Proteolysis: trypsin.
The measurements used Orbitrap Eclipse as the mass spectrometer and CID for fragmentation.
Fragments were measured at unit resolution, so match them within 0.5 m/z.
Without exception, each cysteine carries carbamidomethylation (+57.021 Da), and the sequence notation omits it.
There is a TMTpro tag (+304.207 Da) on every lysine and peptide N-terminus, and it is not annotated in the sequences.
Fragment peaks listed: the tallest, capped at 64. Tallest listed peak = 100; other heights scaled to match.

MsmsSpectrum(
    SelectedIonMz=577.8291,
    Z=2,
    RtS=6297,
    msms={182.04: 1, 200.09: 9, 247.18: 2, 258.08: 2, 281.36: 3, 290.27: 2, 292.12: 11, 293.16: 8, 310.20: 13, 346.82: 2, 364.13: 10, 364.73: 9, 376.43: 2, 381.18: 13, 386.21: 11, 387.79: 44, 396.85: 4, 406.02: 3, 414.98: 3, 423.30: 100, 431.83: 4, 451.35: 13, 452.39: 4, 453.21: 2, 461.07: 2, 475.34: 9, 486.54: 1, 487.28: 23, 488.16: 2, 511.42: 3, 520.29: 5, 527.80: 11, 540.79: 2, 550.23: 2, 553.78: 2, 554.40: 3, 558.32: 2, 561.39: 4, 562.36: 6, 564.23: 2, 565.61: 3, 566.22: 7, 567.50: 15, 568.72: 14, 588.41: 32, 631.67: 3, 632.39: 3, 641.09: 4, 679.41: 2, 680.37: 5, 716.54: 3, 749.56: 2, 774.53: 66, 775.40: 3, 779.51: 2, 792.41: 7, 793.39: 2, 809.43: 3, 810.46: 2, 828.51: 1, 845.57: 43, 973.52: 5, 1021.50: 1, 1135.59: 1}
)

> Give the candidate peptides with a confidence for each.
AVLWAQY, 99%

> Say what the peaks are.
310.20 y2 | 381.18 y3 | 680.37 y5 | 475.34 b2 | 588.41 b3 | 774.53 b4 | 845.57 b5 | 973.52 b6 | 292.12 y2-H2O | 364.13 y3-NH3 | 550.23 y4-NH3 | 775.40 b4 isotope

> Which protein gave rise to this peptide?
Autophagy-related protein 16-1 (ATG16L1, Q676U5), residues 601 to 607.

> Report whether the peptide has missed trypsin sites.
Count: 0.